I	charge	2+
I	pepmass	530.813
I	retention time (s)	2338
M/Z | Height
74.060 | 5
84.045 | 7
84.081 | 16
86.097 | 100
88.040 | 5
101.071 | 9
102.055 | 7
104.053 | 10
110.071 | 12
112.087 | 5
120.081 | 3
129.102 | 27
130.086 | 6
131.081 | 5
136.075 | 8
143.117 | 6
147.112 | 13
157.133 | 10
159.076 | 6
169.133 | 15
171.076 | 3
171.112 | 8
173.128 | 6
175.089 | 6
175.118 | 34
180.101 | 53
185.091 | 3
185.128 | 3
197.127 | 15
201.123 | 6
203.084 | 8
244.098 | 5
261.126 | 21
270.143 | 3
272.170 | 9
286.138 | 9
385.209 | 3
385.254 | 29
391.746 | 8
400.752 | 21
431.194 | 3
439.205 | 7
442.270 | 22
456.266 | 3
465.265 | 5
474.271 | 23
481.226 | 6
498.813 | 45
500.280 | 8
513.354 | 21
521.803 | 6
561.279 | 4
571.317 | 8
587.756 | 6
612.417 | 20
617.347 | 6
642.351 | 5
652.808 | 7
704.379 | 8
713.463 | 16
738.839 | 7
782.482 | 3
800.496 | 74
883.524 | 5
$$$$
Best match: LM[Oxidation]STVKPLR
Assignment confidence: 0.99
Modified residues: oxidation on M2; Calculated mass: 1059.6111 Da; Matched intensity: 61%; Bonds covered: 7 of 8; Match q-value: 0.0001; From protein: Zinc finger CCCH domain-containing protein 14 (Zc3h14, Q8BJ05); Residues: 155-163; Precursor neutral mass: 1059.611 Da; Order not fixed by the main ion series: P7-L8
Annotation:
m/z 175.118: y1+
m/z 385.254: y3+
m/z 513.354: y4+
m/z 612.417: y5+
m/z 713.463: y6+
m/z 800.496: y7+
m/z 400.752: y7++
m/z 474.271: y8++
m/z 261.126: b2+
m/z 782.482: y7-H2O+
m/z 391.746: y7-H2O++
m/z 442.270: y8-CH4SO++
m/z 465.265: y8-H2O++
m/z 197.127: b2-CH4SO+
m/z 385.209: b4-CH4SO+
m/z 431.194: b4-H2O+
m/z 498.813: parent-CH4SO++
m/z 521.803: parent-H2O++
m/z 173.128: internal TV-CO
m/z 201.123: internal TV
m/z 74.060: imm(T)
m/z 84.081: imm(K-NH3)
m/z 86.097: imm(L/I)
m/z 104.053: imm(M)
m/z 112.087: imm(R-NH3)

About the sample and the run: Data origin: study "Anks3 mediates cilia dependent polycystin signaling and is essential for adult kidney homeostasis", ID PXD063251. Sample: Mus musculus. Sample conditions: strain: Pkd1 flox/flox; Pax8rtTA; TetOCre; material: primary kidney cell culture; extract: anti-Anks3 immunoprecipitate, 75 kDa gel band. Protein digestion was performed with trypsin. MS/MS acquired on Q Exactive Plus.